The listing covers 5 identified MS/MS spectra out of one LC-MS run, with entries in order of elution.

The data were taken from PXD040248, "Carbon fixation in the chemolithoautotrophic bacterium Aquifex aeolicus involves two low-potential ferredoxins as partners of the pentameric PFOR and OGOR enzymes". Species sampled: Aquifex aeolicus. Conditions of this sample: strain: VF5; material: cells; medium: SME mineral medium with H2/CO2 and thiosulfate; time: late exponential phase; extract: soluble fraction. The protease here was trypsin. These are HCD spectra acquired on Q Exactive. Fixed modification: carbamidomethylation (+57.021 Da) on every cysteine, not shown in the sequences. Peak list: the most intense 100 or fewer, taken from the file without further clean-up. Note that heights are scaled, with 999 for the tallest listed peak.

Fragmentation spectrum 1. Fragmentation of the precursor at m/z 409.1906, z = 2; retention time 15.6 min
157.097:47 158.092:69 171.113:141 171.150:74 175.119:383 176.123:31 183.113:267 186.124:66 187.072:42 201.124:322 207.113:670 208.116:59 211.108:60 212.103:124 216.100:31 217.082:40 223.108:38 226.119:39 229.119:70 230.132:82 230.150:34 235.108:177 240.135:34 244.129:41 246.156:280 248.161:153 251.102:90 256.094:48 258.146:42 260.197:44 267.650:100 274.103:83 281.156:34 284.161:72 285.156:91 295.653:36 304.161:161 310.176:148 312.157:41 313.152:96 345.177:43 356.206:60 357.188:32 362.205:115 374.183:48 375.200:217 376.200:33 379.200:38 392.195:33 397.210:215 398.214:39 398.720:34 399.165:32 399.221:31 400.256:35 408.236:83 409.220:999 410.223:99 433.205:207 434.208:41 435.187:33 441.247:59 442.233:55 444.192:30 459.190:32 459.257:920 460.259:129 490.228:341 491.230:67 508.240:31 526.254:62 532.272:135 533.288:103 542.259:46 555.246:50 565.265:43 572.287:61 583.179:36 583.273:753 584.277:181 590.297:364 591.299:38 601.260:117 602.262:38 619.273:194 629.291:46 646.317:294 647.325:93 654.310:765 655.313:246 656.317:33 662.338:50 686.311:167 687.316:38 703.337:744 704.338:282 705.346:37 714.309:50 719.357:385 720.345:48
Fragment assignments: a2+ = 207.113 | a2+ isotope = 208.116 | b2+ = 235.108 | int. GES-H2O = 256.094 | int. GES = 274.103 | y2+ = 310.176 | y3-H2O+ = 379.200 | y3+ = 397.210 | y3+ isotope = 398.214 | y4-H2O+ = 508.240 | y4+ = 526.254 | y5-H2O+ = 565.265 | y5+ = 583.273 | y5+ isotope = 584.277 | y6+ = 654.310 | y6+ isotope = 655.313 | y6+ 2nd isotope = 656.317
Interpretation: YAGESYK
Estimated confidence: confident, 98%
Lower-ranked matches: n/a

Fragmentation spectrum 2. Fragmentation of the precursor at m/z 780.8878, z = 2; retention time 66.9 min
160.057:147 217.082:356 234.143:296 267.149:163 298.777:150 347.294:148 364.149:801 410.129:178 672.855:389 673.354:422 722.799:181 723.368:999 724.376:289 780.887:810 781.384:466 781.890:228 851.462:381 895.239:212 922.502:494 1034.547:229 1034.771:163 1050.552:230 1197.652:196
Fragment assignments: b2+ = 217.082 | y2+ = 234.143 | b3+ = 364.149 | y11++ = 672.855 | y11++ isotope = 673.354 | y6+ = 723.368 | y6+ isotope = 724.376 | precursor++ = 780.887 | precursor++ isotope = 781.384 | precursor++ 2nd isotope = 781.890 | y7+ = 851.462 | y8+ = 922.502 | y9+ = 1050.552
Interpretation: TDFFQAKPQTYSK
Estimated confidence: confident, 99%
Lower-ranked matches: n/a

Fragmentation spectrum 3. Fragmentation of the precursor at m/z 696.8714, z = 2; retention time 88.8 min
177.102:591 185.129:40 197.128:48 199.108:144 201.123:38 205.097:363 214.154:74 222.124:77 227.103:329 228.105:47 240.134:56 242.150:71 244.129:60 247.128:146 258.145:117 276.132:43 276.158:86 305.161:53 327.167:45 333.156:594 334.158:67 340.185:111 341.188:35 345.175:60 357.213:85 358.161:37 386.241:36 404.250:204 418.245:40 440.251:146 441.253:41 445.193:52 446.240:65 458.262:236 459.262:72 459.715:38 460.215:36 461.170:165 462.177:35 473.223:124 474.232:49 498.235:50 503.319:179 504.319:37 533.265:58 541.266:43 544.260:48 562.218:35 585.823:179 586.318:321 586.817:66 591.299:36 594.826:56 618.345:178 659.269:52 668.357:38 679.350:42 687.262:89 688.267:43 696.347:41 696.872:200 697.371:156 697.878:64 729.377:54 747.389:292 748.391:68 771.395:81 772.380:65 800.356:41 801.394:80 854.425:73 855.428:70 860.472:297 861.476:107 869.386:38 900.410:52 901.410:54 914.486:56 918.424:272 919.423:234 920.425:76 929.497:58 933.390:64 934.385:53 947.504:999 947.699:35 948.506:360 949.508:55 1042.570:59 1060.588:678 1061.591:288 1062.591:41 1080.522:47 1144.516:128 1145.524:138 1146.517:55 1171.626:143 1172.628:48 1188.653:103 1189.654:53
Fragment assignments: a2+ = 177.102 | int. LS = 201.123 | b2+ = 205.097 | int. QL-CO = 214.154 | int. QL = 242.150 | y2-H2O+ = 258.145 | int. FQ = 276.132 | y2+ = 276.158 | a3+ = 305.161 | b3+ = 333.156 | b3+ isotope = 334.158 | int. LED = 358.161 | y3-H2O+ = 386.241 | y3+ = 404.250 | a4+ = 418.245 | int. SLED = 445.193 | b4+ = 446.240 | y4+ = 503.319 | y4+ isotope = 504.319 | y10-H2O++ = 585.823 | y10-NH3++ = 586.318 | y10-NH3++ isotope = 586.817 | y10++ = 594.826 | y5+ = 618.345 | y11++ = 668.357 | precursor++ = 696.872 | precursor++ isotope = 697.371 | precursor++ 2nd isotope = 697.878 | y6-H2O+ = 729.377 | y6+ = 747.389 | y6+ isotope = 748.391 | y7+ = 860.472 | y7+ isotope = 861.476 | y8-H2O+ = 929.497 | y8+ = 947.504 | y8+ isotope = 948.506 | y8+ 2nd isotope = 949.508 | y9-H2O+ = 1042.570 | y9+ = 1060.588 | y9+ isotope = 1061.591 | y9+ 2nd isotope = 1062.591 | y10-NH3+ = 1171.626 | y10-NH3+ isotope = 1172.628 | y10+ = 1188.653 | y10+ isotope = 1189.654
Interpretation: GFQLSLEDVKEK
Estimated confidence: confident, 99%
Lower-ranked matches: n/a
Probable co-eluting peptide: KDITPTDM[Oxidation]PELD (2+, m/z 695.82): b2+ = 244.129 | y2+ = 247.128 | b3+ = 357.213 | b4+ = 458.262 | y4+ = 473.223 | b8+ = 918.424 | y8+ = 933.390 | b10+ = 1144.516

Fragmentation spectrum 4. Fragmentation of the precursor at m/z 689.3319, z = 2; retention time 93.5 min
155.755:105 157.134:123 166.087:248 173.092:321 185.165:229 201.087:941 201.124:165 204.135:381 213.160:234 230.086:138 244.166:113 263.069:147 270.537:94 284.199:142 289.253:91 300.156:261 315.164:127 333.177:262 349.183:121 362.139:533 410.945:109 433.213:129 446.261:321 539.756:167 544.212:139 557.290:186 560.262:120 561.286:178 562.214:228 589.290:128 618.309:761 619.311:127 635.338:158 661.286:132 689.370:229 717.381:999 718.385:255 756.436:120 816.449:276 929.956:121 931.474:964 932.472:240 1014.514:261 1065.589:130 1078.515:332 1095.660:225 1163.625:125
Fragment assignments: a2+ = 173.092 | b2+ = 201.087 | y2+ = 204.135 | int. M[Oxidation]D = 263.069 | b3+ = 300.156 | y3-H2O+ = 315.164 | y3+ = 333.177 | int. VM[Oxidation]D = 362.139 | y4+ = 446.261 | y10++ = 539.756 | b5-H2O+ = 544.212 | y11-CH4SO++ = 557.290 | y5+ = 561.286 | b5+ = 562.214 | y11++ = 589.290 | y6+ = 618.309 | y6+ isotope = 619.311 | b6+ = 661.286 | y7+ = 717.381 | y7+ isotope = 718.385 | y8+ = 816.449 | y9+ = 931.474 | y9+ isotope = 932.472 | y10-CH4SO+ = 1014.514 | y10+ = 1078.515
Interpretation: AEVM[Oxidation]DVVGDIEGK
Estimated confidence: confident, 99%
Lower-ranked matches: n/a

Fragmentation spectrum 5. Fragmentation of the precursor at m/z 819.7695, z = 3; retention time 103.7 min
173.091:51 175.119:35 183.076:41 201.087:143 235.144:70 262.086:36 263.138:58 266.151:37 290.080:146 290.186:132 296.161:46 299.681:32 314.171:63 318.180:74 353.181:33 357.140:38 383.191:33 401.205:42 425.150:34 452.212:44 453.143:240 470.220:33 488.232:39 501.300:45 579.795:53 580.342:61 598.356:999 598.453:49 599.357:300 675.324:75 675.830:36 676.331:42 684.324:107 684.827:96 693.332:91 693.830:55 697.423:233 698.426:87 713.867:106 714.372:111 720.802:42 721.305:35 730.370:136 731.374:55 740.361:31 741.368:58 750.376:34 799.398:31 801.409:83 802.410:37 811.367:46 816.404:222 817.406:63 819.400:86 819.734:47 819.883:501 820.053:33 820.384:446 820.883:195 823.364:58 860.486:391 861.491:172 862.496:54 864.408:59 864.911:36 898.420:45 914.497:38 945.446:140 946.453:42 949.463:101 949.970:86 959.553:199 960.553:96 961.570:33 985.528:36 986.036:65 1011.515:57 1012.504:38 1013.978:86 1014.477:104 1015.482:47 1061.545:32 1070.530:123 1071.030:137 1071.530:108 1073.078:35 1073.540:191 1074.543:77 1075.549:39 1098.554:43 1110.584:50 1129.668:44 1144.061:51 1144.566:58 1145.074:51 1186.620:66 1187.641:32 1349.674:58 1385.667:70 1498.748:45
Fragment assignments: a2+ = 173.091 | b2-H2O+ = 183.076 | b2+ = 201.087 | int. VY-CO = 235.144 | int. VY = 263.138 | int. PPA = 266.151 | b3-H2O+ = 296.161 | y6++ = 299.681 | b3+ = 314.171 | int. PPAS = 353.181 | b4-H2O+ = 383.191 | b4+ = 401.205 | b5-H2O+ = 470.220 | b5+ = 488.232 | y5+ = 501.300 | y6-H2O+ = 580.342 | y6+ = 598.356 | y6+ isotope = 599.357 | b14-H2O++ = 684.324 | b14-H2O++ isotope = 684.827 | b14++ = 693.332 | b14++ isotope = 693.830 | y7+ = 697.423 | y7+ isotope = 698.426 | b15-NH3++ = 741.368 | b16++ = 799.398 | y8+ = 860.486 | y8+ isotope = 861.491 | y8+ 2nd isotope = 862.496 | y9+ = 959.553 | y9+ isotope = 960.553 | y19++ = 985.528 | y19++ isotope = 986.036 | y11+ = 1129.668 | b14+ = 1385.667 | b15+ = 1498.748
Interpretation: EALSSPEGKDVNTGLVYVPPASVK
Estimated confidence: confident, 99%
Lower-ranked matches: n/a